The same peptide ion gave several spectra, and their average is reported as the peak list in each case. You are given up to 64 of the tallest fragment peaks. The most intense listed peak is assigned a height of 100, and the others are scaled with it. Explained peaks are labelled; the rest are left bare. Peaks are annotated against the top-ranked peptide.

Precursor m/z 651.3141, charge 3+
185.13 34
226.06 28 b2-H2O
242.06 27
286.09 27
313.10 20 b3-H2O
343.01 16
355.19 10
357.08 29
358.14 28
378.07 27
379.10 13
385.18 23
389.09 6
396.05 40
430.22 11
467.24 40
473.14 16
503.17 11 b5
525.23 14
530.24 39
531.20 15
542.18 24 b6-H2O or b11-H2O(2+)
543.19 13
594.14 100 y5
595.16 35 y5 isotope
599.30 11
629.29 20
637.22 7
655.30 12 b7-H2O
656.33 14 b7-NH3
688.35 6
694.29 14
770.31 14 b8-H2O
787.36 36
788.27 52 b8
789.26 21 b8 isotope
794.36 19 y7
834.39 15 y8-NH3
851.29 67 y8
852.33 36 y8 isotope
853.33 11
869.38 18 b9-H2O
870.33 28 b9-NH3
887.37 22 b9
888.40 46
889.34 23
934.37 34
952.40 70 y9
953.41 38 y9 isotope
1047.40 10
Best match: ENSTAGIDVITGTVGDM(+15.99)QK - 90%
PTMs: oxidation on M17; Elemental formula: C79H134N22O33S; Calculated monoisotopic mass: 1950.9204 Da; Bond coverage: 7 of 18

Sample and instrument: Sample: Zea mays. MS/MS fragmentation: HCD. Fragment m/z values are accurate only to about 0.5.